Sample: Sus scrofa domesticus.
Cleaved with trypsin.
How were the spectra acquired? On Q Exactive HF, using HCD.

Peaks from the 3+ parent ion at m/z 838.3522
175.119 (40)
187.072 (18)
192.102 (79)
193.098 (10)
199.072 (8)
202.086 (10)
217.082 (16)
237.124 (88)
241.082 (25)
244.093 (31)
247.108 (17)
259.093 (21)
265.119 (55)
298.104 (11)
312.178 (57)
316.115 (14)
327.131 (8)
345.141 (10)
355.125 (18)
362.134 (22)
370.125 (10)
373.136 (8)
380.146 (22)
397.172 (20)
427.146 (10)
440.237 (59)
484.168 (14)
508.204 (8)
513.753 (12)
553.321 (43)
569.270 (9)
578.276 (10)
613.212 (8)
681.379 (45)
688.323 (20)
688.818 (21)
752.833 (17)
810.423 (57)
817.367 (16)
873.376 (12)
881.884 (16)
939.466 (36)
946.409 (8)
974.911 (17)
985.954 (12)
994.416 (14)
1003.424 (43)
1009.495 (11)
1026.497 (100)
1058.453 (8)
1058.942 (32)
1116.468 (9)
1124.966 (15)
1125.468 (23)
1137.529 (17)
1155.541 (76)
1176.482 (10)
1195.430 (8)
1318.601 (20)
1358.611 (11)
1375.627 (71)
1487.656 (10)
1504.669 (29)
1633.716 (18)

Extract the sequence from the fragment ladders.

Precursor m/z 838.3522 at 3+ works out to 2512.035 Da neutral mass.

y series, reading in from the C-terminus, initial value water plus a proton (19.018):
y1 175.119: +156.101 = R
y2 312.178: +137.059 = H
y3 440.237: +128.059 = Q
y4 553.321: +113.084 = L/I
y5 681.379: +128.058 = Q
y6 810.423: +129.044 = E
y7 939.466: +129.043 = E
y8 1026.497: +87.031 = S
y9 1155.541: +129.044 = E
y10 1318.601: +163.060 = Y
y11 1375.627: +57.026 = G
y12 1504.669: +129.042 = E
y13 1633.716: +129.047 = E
Remainder from the last y ion to MH+: 879.33 = unidentified residues

b series, reading in from the N-terminus, initial value a proton (1.007):
b2 265.119: +264.112 = a gap that could be T + Y
b3 380.146: +115.027 = D
b4 508.204: +128.058 = Q
b 1195.430: +687.226 = unidentified residues

Across the two ladders, b 508.204 to the complement of y 1633.716: 372.13 = unidentified residues

What the steps support is <264.112>DQ<372.13>EEGYESEEQLQHR; they leave the rest open. Read L as L or I.

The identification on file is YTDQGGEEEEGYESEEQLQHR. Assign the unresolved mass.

YT weighs 264.111, for the gap of 264.112.
GGEE weighs 372.128, for the gap of 372.13.
Calculated mass 2512.026 Da; observed 2512.035 Da.

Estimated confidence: very strong
What each peak is:
y1: 175.119
int. GE: 187.072
int. TD-H2O: 199.072
int. TD: 217.082
a2: 237.124
int. EE-H2O: 241.082
int. DQ: 244.093
b2-H2O: 247.108
int. EE: 259.093
b2: 265.119
int. GEE-H2O: 298.104
y2: 312.178
int. GEE: 316.115
int. TDQ-H2O: 327.131
int. TDQ: 345.141
b3-H2O: 362.134
int. GGEE: 373.136
b3: 380.146
y3: 440.237
b4: 508.204
y8++: 513.753
y4: 553.321
y9-H2O++: 569.270
y9++: 578.276
y5: 681.379
y11++: 688.323
y12++: 752.833
y6: 810.423
y13++: 817.367
y14-NH3++: 873.376
y14++: 881.884
y7: 939.466
y15++: 946.409
y16++: 974.911
y17-H2O++: 994.416
y17++: 1003.424
y8: 1026.497
y18-H2O++: 1058.453
y18-NH3++: 1058.942
y19++: 1124.966
y19++ iso1: 1125.468
y9-H2O: 1137.529
y9: 1155.541
b11: 1195.430
y10: 1318.601
y11-NH3: 1358.611
y11: 1375.627
y12: 1504.669
y13: 1633.716